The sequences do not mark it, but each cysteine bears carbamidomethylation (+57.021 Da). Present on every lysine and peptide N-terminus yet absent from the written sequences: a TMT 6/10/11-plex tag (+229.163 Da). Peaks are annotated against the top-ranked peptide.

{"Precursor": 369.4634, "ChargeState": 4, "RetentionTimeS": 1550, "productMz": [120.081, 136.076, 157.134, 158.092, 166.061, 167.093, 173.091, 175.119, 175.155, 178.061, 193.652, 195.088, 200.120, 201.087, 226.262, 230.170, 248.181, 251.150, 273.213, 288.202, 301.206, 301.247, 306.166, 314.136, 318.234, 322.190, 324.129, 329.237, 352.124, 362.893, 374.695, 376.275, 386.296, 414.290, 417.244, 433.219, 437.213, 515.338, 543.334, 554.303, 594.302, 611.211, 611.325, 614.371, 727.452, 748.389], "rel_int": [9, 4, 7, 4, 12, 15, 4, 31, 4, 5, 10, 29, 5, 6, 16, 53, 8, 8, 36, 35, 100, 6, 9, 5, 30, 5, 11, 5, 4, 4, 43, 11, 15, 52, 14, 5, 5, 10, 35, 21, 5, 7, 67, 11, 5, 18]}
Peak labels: y1-NH3 (158.092) | HG-CO internal (167.093) | EA-CO internal (173.091) | y1 (175.119) | HG internal (195.088) | y3-H2O++ (200.120) | EA internal (201.087) | cleaved tag (230.170) | LH internal (251.150) | a1 (273.213) | y2 (288.202) | b1 (301.206) | y5++ (306.166) | GHE internal (324.129) | y6++ (374.695) | a2 (386.296) | b2 (414.290) | y3 (417.244) | GHEL internal (437.213) | a3 (515.338) | b3 (543.334) | y4 (554.303) | y5-NH3 (594.302) | y5 (611.325) | b4 (614.371) | b5 (727.452) | y6 (748.389)
Possible peptides: {"AIEALHGHELR": "99%"}
Mods: only the fixed ones | Molecular formula: C62[13C]4H108N19[15N]O18 | Precursor error: -0.7 ppm | Matched intensity: 80% | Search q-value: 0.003 | From protein: RNA-binding protein 14 (RBM14, Q96PK6) | Protein positions: 51-61 | Measured neutral mass: 1473.824 Da

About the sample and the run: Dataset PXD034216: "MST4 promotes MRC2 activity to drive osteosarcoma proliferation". The specimen is from Homo sapiens. The digesting enzyme was trypsin. MS instrument: Orbitrap Fusion | fragmentation: HCD.